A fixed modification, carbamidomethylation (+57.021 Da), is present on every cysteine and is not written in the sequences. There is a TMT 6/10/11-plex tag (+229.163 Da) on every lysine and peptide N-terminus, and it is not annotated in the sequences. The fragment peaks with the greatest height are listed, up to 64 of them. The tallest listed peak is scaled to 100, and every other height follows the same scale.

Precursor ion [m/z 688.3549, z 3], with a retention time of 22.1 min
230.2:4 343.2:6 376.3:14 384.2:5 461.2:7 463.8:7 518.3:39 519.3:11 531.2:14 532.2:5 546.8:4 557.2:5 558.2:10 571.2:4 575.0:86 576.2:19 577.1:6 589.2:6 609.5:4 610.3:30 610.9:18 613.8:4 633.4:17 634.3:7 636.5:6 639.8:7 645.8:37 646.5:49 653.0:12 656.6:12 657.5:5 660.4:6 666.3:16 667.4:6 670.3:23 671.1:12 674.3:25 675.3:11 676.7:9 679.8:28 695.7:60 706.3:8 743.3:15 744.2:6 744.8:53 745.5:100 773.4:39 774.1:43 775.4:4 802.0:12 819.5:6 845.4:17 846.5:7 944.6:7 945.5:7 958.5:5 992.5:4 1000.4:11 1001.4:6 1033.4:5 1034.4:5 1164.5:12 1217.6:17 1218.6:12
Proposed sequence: GESAPTTAFGAAVVGGDNGR
Conf.: 0.90
Close rivals: -
Modified residues: only the fixed ones | Calculated monoisotopic mass: 2062.0282 Da | Explained intensity: 56% | Protein: Outer membrane protein assembly factor BamB (bamB, P77774)
Peak annotations: 461.2 y4 | 518.3 y5 | 674.3 y7 | 773.4 y8 | 646.5 y14++ | 745.5 y16++ | 944.6 b8 | 610.3 b11++ | 645.8 b12++ | 695.7 b13++ | 744.8 b14++ | 802.0 b16++ | 558.2 y6-NH3 | 845.4 a7 | 575.0 b10++ or y6 | 519.3 y5 isotope | 675.3 y7 isotope

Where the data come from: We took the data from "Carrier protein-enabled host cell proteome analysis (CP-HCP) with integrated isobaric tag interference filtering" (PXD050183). Organism(s): Escherichia coli. The sample: strain: DH5-alpha; material: cell lysate digest; medium: LB broth. Protease: trypsin. Which instrument and fragmentation? Orbitrap Fusion and CID. Fragment m/z values are accurate only to about 0.5.